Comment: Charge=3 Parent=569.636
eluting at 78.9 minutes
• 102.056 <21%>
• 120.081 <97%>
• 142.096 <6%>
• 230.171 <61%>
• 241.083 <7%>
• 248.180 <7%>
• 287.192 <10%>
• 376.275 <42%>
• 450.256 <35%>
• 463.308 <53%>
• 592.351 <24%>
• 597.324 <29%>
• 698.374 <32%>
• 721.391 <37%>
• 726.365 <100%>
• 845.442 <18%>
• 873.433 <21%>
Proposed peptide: [TMT6plex]-GYFEFIEESK[TMT6plex] - 99%
Modified residues: a TMT 6/10/11-plex tag on the N-terminus and a TMT 6/10/11-plex tag on K10; Bonds covered: 9 of 9; Protein: Heterogeneous nuclear ribonucleoprotein U (hnrnpub, Q5RHQ7)
What each peak is: 376.275 is y1 +K[TMT6plex], 463.308 is y2 +S, 592.351 is y3 +E, 721.391 is y4 +E, 287.192 is b1 +[TMT6plex]-G, 450.256 is b2 +Y, 597.324 is b3 +F, 726.365 is b4 +E, 873.433 is b5 +F, 698.374 is a4, 845.442 is a5, 102.056 is imm. E, 120.081 is imm. F, 230.171 is whole tag

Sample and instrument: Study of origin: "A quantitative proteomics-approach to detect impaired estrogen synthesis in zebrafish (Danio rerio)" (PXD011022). The sample was taken from Danio rerio. Sample details: material: testis; time: 21 days exposure. Proteins were cut into peptides with trypsin. Recorded on Q Exactive.